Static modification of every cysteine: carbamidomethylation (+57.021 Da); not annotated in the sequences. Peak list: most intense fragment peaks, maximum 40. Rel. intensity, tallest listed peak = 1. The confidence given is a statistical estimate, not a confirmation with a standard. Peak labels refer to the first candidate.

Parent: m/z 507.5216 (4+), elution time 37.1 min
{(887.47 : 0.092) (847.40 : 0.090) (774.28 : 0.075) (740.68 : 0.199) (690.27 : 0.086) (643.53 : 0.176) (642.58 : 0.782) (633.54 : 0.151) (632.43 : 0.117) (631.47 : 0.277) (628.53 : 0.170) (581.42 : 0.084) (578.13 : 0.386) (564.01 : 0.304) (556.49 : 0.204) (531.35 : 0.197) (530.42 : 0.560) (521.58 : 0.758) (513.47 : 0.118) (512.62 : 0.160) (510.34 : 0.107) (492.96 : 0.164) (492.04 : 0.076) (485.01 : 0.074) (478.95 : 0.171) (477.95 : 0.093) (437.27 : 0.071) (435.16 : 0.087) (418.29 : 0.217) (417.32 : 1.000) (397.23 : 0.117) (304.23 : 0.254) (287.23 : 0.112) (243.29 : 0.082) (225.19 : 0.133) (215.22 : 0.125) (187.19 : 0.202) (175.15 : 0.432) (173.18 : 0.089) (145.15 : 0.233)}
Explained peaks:
175.15: y1
304.23: y2
417.32: y3
530.42: y4
631.47: y5
173.18: b2
397.23: b4
510.34: b5
581.42: b6
847.40: b8
492.96: b9++
521.58: b10++
578.13: b11++
642.58: b12++
287.23: y2-NH3
485.01: y8-H2O++
633.54: b12-H2O++
145.15: a2
418.29: y3 isotope
531.35: y4 isotope
632.43: y5 isotope
Interpretation: TASHLAHEHGLELTILER
Confidence: very high, 99%
PTMs: none
Molecular formula: C88H143N27O28
Calculated mass: 2026.0596 Da
Bond coverage: 14 of 17
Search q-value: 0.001
Order taken from the database: T1-A2, S3-H4, H7-E8

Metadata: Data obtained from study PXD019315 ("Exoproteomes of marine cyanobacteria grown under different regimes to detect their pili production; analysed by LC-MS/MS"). Organism(s): Synechococcus sp. Proteins were cut into peptides with trypsin. Fragment spectra were generated by HCD and measured on Orbitrap Fusion. Fragments were measured at unit resolution, so match them within 0.5 m/z.